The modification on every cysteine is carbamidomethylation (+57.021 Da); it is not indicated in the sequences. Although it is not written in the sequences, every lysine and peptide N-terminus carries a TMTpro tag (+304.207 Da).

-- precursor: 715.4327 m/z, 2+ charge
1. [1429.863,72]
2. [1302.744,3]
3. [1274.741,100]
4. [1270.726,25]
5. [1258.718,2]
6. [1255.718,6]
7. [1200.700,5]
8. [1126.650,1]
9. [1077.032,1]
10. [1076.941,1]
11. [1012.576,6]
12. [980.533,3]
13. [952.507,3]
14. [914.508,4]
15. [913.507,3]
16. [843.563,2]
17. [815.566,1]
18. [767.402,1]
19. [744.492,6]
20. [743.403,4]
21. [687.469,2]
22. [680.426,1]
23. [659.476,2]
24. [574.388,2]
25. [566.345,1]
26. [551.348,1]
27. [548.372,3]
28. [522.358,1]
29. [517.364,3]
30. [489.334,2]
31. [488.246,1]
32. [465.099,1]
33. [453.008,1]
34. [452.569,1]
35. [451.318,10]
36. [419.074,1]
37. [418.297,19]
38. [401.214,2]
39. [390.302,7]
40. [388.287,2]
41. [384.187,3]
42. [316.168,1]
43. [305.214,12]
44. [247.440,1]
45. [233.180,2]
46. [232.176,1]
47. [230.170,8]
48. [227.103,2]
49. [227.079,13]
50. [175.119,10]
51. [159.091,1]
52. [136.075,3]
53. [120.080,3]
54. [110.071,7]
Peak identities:
175.119: y1
305.214: intact tag
384.187: y3-NH3
390.302: a1
401.214: y3
418.297: b1
488.246: y4
517.364: b2
574.388: b3
659.476: a4
687.469: b4
743.403: y7
744.492: b5
815.566: a6
843.563: b6
913.507: y9
1012.576: y10
1429.863: precursor
ID: LVGIGVVSPER - highly likely, 90%
Molecular formula: C58[13C]7H113N15[15N]2O18
Calculated monoisotopic mass: 1428.8625 Da
Backbone bonds with an ion: 9 of 10
Measured neutral mass: 1428.851 Da
Residues the ladder does not order: P9-E10

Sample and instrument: Peptides were produced with trypsin as the protease. MS/MS acquired on Orbitrap Exploris 480. Multiply charged fragments may be listed at their singly charged m/z, since the data were charge-deconvoluted.